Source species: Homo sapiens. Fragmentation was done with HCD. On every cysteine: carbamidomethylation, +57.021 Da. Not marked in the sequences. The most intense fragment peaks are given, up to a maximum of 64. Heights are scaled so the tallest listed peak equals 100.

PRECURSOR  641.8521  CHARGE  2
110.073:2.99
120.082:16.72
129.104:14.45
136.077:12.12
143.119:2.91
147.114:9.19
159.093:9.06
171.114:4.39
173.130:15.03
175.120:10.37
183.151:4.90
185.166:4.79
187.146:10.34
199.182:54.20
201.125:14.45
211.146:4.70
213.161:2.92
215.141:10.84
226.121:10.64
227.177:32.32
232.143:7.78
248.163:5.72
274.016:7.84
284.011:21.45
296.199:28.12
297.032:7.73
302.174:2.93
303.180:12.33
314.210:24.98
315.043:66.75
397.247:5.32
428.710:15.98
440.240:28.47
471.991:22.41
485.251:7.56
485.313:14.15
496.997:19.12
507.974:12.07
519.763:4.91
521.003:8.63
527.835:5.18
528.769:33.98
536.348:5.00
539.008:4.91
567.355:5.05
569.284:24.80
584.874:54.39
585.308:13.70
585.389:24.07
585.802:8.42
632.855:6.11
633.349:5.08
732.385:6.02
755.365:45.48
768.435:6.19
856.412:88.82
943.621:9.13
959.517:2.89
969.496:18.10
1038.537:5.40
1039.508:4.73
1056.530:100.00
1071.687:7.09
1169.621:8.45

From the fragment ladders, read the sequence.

The precursor ion (m/z 641.8521, charge 2+) has a neutral mass of 1281.690 Da.

y series from the C-terminal end, starting value H2O + H+ (19.018):
y1 175.120: +156.102 = R
y2 232.143: +57.023 = G
y3 303.180: +71.037 = A
y4 440.240: +137.060 = H
y5 569.284: +129.044 = E
y6 755.365: +186.081 = W
y7 856.412: +101.047 = T
y8 969.496: +113.084 = L/I
y9 1056.530: +87.034 = S
y10 1169.621: +113.091 = L/I
MH+ exceeds the last y ion by 113.08, corresponding to L/I

b ions: N-terminus first, starting mass one proton (1.007):
b2 227.177: +226.170 = possibly L/I + L/I
b3 314.210: +87.033 = S

Peptide match ILSITWEHAGR; calc. mass 1281.683 Da. These steps cannot tell L from I.

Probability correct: 99%
Matched peaks: 110.07 H immonium, 159.09 W immonium, 173.13 internal-LS-CO, 175.12 y1, 187.15 internal-IT-CO, 199.18 a2, 201.13 internal-LS, 215.14 internal-IT, 227.18 b2, 232.14 y2, 296.20 b3-H2O, 302.17 internal-SIT, 303.18 y3, 314.21 b3, 428.71 y7²⁺, 440.24 y4, 485.25 y8²⁺, 519.76 y9-H2O²⁺, 528.77 y9²⁺, 569.28 y5, 585.31 y10²⁺, 632.86 p-H2O²⁺, 755.37 y6, 856.41 y7, 969.50 y8, 1039.51 y9-NH3, 1056.53 y9, 1169.62 y10